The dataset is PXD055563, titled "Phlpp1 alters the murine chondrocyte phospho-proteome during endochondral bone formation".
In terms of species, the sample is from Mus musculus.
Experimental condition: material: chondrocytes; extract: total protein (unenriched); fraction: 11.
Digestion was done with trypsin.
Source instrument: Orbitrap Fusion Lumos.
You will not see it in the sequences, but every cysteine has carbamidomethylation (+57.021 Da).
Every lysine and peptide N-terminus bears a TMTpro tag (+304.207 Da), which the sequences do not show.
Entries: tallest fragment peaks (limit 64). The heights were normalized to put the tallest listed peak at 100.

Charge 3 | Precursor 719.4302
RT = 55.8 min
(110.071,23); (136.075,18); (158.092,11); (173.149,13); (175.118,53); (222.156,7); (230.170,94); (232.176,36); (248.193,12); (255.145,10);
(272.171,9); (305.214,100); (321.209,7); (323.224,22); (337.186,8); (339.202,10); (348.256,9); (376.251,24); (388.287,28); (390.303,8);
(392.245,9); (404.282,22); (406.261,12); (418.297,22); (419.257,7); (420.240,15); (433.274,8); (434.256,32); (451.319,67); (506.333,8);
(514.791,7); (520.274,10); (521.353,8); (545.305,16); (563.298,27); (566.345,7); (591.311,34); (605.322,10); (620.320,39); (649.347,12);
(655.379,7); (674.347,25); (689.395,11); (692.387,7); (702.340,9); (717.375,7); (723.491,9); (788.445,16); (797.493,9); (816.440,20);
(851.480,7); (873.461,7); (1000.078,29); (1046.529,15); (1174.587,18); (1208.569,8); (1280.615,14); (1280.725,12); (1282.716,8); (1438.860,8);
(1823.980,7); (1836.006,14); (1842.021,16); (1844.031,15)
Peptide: EEGPVTEQVKK, probability 99%
Chemical formula: C77[13C]21H165N17[15N]6O29
Calculated mass: 2155.2670 Da
Bonds covered: 8 of 10
Source protein: Ataxin-2-like protein (Atxn2l, Q7TQH0)
Species: Mus musculus
Stretches of unproven order: T6-E7, V9-K10
Fragment ions:
tag ion	305.214
a1	406.261
b1	434.256
y1	451.319
b2	563.298
b3	620.320
b4	717.375
a5	788.445
y9++	797.493
b5	816.440
b7	1046.529
b8	1174.587